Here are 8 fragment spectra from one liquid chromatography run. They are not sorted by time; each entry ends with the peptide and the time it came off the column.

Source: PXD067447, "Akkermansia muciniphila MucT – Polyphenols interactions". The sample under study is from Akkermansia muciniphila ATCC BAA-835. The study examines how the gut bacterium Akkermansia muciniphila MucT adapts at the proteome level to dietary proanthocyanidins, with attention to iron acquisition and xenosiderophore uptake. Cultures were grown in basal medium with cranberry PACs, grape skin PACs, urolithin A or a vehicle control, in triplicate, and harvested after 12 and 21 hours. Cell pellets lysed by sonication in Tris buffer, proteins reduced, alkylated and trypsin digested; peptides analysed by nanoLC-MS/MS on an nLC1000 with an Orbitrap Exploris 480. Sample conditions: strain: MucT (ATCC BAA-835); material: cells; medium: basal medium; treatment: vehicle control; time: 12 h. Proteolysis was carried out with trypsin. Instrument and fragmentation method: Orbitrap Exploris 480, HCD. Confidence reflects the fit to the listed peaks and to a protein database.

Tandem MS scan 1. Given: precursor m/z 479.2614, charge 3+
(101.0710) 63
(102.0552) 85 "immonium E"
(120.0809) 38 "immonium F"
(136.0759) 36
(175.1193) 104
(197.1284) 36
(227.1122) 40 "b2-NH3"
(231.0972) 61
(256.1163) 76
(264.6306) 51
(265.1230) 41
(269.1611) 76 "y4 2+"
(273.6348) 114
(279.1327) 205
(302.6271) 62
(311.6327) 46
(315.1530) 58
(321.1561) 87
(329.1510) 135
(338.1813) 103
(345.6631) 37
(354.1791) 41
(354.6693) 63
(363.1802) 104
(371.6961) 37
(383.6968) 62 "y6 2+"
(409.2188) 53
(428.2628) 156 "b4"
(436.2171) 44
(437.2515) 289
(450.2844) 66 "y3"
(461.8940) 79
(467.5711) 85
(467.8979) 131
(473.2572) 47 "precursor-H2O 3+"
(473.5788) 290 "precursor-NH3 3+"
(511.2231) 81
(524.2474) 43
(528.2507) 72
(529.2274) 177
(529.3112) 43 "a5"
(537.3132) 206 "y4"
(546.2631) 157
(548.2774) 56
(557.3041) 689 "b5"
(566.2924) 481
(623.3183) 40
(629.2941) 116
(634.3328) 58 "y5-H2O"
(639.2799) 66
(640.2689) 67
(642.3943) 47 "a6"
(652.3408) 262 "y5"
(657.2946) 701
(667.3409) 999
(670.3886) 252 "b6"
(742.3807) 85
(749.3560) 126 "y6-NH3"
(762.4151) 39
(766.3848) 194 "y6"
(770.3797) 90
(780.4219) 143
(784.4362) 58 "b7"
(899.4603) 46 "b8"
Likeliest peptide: SRIAELNDSFRK
Estimated probability: 0.99
Also possible: none found
Likely also present: ERENQLTEVYR/3 at m/z 479.58, with 175.1193 (y1), 338.1813 (y2), 437.2515 (y3), 566.2924 (y4), 657.2946 (b5), 667.3409 (y5), 770.3797 (b6), 780.4219 (y6)
Eluted at 16.3 min

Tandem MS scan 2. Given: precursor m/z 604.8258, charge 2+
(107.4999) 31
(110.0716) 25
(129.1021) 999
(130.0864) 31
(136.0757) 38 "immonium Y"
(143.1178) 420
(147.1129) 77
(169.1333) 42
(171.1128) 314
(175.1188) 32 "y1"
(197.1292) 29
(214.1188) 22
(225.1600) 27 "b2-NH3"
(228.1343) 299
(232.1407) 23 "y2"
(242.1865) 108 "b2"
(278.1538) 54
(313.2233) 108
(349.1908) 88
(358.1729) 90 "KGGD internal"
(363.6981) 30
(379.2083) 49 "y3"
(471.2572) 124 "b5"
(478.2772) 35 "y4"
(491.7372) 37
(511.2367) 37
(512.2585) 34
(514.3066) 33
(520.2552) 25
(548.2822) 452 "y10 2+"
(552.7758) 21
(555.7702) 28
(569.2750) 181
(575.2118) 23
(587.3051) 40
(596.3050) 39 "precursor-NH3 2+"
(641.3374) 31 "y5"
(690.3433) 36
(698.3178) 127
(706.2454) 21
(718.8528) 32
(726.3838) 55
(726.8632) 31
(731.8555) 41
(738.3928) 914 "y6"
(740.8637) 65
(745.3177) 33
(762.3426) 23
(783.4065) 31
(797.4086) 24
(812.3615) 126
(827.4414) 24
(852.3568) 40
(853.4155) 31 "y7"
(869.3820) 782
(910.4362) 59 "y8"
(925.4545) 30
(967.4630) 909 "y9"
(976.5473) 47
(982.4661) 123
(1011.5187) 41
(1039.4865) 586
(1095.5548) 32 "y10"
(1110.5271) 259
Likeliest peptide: LKGGDPYVFGR
Estimated probability: 0.99
Also possible: none found
Eluted at 20.7 min

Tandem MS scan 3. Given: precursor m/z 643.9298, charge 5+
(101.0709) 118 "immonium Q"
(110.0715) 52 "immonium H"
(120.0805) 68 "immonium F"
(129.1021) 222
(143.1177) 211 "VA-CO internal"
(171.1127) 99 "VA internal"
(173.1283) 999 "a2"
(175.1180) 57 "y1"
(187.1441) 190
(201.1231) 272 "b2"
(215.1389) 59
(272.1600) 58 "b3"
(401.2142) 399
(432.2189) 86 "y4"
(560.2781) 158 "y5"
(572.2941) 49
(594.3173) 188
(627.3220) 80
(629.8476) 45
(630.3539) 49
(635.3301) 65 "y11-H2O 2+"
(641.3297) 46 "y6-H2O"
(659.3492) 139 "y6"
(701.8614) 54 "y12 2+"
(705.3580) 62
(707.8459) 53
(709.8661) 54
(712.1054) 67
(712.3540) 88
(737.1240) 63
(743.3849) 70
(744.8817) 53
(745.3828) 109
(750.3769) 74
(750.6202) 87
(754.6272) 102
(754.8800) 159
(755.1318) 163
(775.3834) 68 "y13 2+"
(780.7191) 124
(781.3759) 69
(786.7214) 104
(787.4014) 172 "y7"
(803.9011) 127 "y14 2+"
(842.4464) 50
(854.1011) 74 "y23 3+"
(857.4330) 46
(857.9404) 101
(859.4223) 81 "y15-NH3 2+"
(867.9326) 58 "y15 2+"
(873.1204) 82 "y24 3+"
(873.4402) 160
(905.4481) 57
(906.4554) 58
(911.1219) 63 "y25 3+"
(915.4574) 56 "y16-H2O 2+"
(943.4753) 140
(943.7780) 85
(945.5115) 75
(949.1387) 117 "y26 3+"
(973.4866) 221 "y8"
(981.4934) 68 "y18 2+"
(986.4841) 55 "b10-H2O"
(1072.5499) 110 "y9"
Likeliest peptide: TVAVNNGPNHLHGGIQGFDSKVWQVQEAGR
Estimated probability: 0.99
Also possible: none found
Eluted at 26.7 min

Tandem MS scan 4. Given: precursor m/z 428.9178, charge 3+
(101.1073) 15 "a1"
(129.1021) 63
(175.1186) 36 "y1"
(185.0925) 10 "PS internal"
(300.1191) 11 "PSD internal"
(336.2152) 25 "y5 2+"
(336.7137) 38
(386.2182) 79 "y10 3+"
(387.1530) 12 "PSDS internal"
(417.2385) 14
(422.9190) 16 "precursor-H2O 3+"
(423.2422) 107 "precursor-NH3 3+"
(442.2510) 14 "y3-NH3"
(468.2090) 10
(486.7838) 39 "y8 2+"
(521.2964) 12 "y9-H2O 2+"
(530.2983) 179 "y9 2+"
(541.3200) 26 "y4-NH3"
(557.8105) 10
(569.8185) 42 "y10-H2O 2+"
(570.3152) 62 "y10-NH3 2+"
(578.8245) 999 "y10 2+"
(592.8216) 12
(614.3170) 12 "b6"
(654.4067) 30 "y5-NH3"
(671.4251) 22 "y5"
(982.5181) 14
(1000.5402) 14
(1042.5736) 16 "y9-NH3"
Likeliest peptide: KPSDSVIVQRR
Estimated probability: 0.99
Also possible: none found
Eluted at 8.8 min

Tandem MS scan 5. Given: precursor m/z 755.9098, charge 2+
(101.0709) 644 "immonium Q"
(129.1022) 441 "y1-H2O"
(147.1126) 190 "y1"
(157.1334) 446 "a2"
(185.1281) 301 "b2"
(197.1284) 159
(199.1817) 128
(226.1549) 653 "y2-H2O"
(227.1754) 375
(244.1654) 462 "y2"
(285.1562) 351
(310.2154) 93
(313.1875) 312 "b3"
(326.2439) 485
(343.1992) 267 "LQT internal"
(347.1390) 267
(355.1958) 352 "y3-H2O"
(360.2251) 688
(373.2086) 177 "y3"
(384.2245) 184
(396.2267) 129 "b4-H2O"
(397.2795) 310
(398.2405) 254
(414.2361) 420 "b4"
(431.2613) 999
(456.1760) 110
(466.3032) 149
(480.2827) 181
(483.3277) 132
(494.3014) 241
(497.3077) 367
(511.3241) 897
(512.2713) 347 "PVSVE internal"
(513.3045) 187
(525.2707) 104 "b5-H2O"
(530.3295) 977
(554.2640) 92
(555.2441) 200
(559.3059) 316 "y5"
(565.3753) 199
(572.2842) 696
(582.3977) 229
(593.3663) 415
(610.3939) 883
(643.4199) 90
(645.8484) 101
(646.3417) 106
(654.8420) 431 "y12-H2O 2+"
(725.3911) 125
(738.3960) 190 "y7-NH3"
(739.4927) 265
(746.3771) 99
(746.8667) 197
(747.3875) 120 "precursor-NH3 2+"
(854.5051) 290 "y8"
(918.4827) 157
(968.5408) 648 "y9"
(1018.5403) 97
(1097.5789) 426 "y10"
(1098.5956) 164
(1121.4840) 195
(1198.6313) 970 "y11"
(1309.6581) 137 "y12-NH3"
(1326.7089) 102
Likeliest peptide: ALQTENVPVSVEPK
Estimated probability: 0.99
Also possible: none found
Eluted at 21.9 min

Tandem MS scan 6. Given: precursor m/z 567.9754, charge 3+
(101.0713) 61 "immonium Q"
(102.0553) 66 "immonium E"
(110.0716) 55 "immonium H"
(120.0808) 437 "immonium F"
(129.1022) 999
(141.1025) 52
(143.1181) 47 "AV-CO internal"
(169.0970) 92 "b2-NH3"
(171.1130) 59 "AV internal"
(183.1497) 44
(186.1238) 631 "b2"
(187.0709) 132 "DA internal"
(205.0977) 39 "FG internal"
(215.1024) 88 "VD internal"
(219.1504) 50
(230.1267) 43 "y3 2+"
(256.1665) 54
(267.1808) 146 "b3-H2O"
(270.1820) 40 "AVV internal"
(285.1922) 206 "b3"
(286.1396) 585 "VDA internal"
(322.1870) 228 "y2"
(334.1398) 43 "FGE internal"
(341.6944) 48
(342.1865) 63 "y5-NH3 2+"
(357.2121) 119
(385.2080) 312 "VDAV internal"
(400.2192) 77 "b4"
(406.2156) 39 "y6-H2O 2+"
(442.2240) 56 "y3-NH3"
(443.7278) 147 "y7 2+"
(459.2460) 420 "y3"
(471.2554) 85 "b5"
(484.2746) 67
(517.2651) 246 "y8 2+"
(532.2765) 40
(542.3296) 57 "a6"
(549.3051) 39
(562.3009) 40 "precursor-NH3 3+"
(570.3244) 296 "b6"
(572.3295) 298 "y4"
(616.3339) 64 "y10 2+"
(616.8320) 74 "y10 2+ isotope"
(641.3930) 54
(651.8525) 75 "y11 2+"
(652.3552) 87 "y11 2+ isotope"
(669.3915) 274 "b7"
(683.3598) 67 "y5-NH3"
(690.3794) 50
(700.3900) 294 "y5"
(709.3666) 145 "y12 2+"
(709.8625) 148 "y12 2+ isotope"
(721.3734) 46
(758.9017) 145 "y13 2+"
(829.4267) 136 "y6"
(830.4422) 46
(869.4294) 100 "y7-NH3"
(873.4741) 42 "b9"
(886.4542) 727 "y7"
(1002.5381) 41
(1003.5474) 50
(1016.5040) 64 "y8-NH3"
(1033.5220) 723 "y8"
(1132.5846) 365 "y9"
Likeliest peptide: GKVDAVVFGEQLHRF
Estimated probability: 0.99
Also possible: none found
Eluted at 28.6 min

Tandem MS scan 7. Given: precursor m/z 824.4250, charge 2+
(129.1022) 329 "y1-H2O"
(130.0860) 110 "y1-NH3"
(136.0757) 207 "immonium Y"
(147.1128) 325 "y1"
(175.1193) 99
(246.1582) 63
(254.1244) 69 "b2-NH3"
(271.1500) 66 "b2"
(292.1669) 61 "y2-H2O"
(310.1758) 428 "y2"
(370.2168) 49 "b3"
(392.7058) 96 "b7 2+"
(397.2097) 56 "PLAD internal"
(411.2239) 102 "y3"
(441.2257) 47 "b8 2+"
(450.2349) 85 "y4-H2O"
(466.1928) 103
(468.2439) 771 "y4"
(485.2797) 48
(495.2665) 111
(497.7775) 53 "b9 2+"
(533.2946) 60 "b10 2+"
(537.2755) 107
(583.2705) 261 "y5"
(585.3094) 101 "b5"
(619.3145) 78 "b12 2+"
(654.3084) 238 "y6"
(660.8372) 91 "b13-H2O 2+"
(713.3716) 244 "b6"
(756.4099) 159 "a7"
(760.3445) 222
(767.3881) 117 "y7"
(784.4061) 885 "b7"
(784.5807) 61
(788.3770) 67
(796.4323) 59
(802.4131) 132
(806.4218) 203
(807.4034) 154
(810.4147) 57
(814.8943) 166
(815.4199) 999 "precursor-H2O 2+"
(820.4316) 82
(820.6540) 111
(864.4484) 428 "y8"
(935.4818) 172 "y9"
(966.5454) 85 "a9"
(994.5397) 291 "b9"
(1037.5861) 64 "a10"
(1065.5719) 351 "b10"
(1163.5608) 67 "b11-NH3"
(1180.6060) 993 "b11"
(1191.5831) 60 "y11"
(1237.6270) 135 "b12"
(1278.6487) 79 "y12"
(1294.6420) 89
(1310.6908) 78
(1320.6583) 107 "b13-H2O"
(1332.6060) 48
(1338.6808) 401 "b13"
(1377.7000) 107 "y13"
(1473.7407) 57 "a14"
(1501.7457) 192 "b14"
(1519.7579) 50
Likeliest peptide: NRVSQQAPLADGTYK
Estimated probability: 0.99
Also possible: none found
Eluted at 13.7 min

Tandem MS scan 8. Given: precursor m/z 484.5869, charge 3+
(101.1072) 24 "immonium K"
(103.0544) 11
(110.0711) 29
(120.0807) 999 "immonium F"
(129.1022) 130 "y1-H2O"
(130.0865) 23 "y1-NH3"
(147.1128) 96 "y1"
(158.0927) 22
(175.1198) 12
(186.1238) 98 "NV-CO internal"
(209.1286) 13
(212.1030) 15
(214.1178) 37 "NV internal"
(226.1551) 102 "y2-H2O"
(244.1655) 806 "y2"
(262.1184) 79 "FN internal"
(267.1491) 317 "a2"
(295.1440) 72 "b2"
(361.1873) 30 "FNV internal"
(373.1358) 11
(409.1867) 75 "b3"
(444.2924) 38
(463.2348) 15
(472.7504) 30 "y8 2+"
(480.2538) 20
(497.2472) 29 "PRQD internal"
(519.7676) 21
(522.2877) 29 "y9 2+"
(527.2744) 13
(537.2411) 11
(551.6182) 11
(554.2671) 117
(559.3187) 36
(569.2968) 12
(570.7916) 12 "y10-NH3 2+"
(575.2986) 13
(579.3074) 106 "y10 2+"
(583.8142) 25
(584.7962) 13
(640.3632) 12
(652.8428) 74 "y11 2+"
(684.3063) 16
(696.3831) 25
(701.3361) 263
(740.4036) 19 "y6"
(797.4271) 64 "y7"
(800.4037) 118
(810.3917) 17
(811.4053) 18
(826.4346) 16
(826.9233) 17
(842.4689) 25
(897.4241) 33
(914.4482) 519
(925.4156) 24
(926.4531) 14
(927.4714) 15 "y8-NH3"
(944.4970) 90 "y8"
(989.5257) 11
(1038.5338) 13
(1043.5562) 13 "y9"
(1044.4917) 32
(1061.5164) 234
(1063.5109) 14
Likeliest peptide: FFNVFGPRQDPK
Estimated probability: 0.99
Also possible: none found
Eluted at 29.4 min